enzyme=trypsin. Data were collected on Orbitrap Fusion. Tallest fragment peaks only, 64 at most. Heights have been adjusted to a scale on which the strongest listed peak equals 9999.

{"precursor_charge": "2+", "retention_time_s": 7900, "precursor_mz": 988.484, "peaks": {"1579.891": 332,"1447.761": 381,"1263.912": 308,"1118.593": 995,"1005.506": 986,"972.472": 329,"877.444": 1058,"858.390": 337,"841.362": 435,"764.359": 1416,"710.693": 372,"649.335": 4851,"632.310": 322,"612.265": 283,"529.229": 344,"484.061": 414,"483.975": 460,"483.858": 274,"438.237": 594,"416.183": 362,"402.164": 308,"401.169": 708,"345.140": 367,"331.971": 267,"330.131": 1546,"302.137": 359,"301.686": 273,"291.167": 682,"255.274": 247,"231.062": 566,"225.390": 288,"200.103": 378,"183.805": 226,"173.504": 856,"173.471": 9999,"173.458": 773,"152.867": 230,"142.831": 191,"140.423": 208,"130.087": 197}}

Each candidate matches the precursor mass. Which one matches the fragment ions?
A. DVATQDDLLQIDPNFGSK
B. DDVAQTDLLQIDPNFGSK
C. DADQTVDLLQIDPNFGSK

Choose B, DDVAQTDLLQIDPNFGSK. Matched b and y ions by option: 8 for A, 13 for B and 8 for C.

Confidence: secure
Explained peaks: 130.09 = y1-NH3, 200.10 = int AQ, 231.06 = b2, 291.17 = y3, 302.14 = a3, 330.13 = b3, 345.14 = int QTD, 401.17 = b4, 416.18 = int AQTD, 438.24 = y4, 529.23 = b5, 612.27 = b6-H2O, 632.31 = y6-NH3, 649.34 = y6, 764.36 = y7, 841.36 = b8-NH3, 858.39 = b8, 877.44 = y8, 1005.51 = y9, 1118.59 = y10, 1447.76 = y13